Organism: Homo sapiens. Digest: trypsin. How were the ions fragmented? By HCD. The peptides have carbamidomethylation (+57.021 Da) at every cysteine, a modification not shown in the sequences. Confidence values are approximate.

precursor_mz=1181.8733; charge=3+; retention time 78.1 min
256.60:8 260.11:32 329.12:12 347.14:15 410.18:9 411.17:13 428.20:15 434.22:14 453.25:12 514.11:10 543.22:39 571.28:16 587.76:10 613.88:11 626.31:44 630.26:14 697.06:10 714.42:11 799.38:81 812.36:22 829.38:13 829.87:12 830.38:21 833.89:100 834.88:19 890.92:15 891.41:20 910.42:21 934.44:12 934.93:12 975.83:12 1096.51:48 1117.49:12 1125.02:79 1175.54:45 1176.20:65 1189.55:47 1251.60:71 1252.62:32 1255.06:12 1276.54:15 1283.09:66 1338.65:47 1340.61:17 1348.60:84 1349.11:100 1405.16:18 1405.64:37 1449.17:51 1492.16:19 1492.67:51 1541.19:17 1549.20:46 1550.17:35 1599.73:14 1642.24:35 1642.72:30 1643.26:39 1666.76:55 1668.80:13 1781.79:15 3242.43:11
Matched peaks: 434.22: y4, 571.28: y5 +H, 799.38: y7 +PM, 1251.60: y11, 626.31: y11^2, 1338.65: y12 +S, 1666.76: y15 +PCA, 833.89: y15^2, 890.92: y16^2 +N, 934.44: y17^2 +S, 1096.51: y20^2 +PNL, 1125.02: y21^2 +G, 1283.09: y24^2 +GMQ, 1348.60: y25^2 +M, 1405.16: y26^2 +I, 1492.16: y28^2 +SS, 1549.20: y29^2 +N, 1642.24: y31^2 +SV, 260.11: b2 +QM, 347.14: b3 +S, 910.42: y8-NH3, 329.12: b3-H2O, 428.20: b4-H2O, 543.22: b5-NH3, 630.26: b6-NH3, 829.38: b8-H2O, 830.38: b8-NH3, 1276.54: b12-H2O, 1175.54: precursor-H2O^3, 453.25: int PQVQ, 1492.67: y28^2 M+1
Interpretation: QMSVNSSIMGMQGPNLSNPCASPQVQPMHSEAK with an M+1 precursor - 90%
Modified residues: only the fixed ones
Elemental formula: C144H236N44O50S5
Calculated mass: 3541.5881 Da
Intensity explained: 61%
Bonds covered: 17 of 32
Organism: Homo sapiens
Neutral mass: 3542.598 Da (M+1 peak)